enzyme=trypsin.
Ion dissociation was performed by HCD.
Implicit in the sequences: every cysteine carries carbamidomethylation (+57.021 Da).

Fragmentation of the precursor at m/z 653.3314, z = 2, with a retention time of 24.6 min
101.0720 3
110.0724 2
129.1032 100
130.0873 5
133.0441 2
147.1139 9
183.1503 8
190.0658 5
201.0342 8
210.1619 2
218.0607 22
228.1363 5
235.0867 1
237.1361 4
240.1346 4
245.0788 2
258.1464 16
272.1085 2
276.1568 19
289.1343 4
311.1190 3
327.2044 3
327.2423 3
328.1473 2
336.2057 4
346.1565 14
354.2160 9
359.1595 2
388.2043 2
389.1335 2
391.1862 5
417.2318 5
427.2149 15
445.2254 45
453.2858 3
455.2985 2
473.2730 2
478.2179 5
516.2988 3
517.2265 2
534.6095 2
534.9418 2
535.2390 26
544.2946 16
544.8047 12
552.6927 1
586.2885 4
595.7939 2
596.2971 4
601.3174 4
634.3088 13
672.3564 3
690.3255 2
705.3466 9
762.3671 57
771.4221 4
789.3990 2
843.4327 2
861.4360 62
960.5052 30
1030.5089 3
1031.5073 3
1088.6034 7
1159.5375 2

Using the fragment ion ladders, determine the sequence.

With m/z 653.3314 and charge 2+, the precursor has a neutral mass of 1304.648 Da.

Reading the y ions from the C-terminus, with water plus a proton (19.018) as the start:
y1 147.1139: +128.0961 = K
y2 276.1568: +129.0429 = E
y3 391.1862: +115.0294 = D
y4 478.2179: +87.0317 = S
y5 535.2390: +57.0211 = G
y6 634.3088: +99.0698 = V
y7 705.3466: +71.0378 = A
y8 762.3671: +57.0205 = G
y9 861.4360: +99.0689 = V
y10 960.5052: +99.0692 = V
y11 1088.6034: +128.0982 = K
Subtracting the last y ion from MH+: 217.05 = a gap consistent with C(+57.02) + G

b-ion ladder, read starting at the N-terminus, from a single proton (1.007):
b2 218.0607: +217.0534 = a gap consistent with C(+57.02) + G
b3 346.1565: +128.0958 = K
b4 445.2254: +99.0689 = V
b5 544.2946: +99.0692 = V
b6 601.3174: +57.0228 = G
b7 672.3564: +71.0390 = A
b8 771.4221: +99.0657 = V
b? 1030.5089: +259.0868 = a gap consistent with C(+57.02) + V, or M + Q
Last b ion to MH+ minus water: 257.14 = a gap consistent with A + W, or E + K, or R + T

Result: (217.0534 Da)KVVGAVGSDEK, incomplete where a mass is shown.

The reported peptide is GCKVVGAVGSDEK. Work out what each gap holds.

217.0534 = GC(+57.02) (calculated 217.052)
Peptide mass: 1304.639 Da (calculated).

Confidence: 99%
What each peak is:
- y1-H2O, 129.1032
- y1-NH3, 130.0873
- imm. C(cam), 133.0441
- y1, 147.1139
- a2, 190.0658
- b2, 218.0607
- internal VGA, 228.1363
- internal DE, 245.0788
- y2-H2O, 258.1464
- y2, 276.1568
- internal CK, 289.1343
- internal VVGA, 327.2044
- internal KVV, 327.2423
- b3-H2O, 328.1473
- b3, 346.1565
- internal VGSD, 359.1595
- internal CKV, 388.2043
- internal GSDE, 389.1335
- y3, 391.1862
- a4, 417.2318
- b4-H2O, 427.2149
- b4, 445.2254
- y4, 478.2179
- a5, 516.2988
- y5-H2O, 517.2265
- y5, 535.2390
- b5, 544.2946
- y11 2+, 544.8047
- b6, 601.3174
- y6, 634.3088
- b7, 672.3564
- y7, 705.3466
- y8, 762.3671
- b8, 771.4221
- y9-H2O, 843.4327
- y9, 861.4360
- y10, 960.5052
- b11, 1030.5089
- b11 M+1, 1031.5073
- y11, 1088.6034